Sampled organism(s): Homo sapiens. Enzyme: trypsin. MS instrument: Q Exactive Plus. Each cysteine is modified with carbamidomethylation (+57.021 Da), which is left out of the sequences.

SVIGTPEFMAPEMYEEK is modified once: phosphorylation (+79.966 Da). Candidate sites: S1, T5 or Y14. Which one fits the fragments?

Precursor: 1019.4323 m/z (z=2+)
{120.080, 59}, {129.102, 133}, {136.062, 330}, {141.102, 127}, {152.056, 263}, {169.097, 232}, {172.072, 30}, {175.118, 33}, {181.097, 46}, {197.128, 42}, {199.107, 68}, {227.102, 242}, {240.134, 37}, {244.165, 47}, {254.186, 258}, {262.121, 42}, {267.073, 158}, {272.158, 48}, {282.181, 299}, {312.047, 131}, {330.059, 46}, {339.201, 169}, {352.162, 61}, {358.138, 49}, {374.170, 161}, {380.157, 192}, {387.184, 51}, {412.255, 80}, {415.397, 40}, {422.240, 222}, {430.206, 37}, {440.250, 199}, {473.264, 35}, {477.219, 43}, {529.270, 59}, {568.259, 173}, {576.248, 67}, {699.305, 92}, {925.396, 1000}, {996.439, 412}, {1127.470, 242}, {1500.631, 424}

The peptide is S[Phospho]VIGTPEFMAPEMYEEK, with the modification on S1. Judged by b2 at 267.073 and b3 at 380.157, the fit is to S1 and not to T5. The modification must be on S1, not on Y14, to fit y7 at 925.396, y8 at 996.439 and y12 at 1500.631.

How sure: 0.99
Fragment matches:
120.080: imm. F
129.102: y1-H2O
169.097: b2-H3PO4
181.097: int(TP-H2O)
199.107: int(TP)
227.102: int(PE)
267.073: b2
272.158: int(IGT)
282.181: b3-H3PO4
339.201: b4-H3PO4
352.162: a3
374.170: int(PEF)
380.157: b3
387.184: y3-H2O
440.250: b5-H3PO4
568.259: y4
576.248: int(PEFMA)
699.305: y5
925.396: y7
996.439: y8
1127.470: y9
1500.631: y12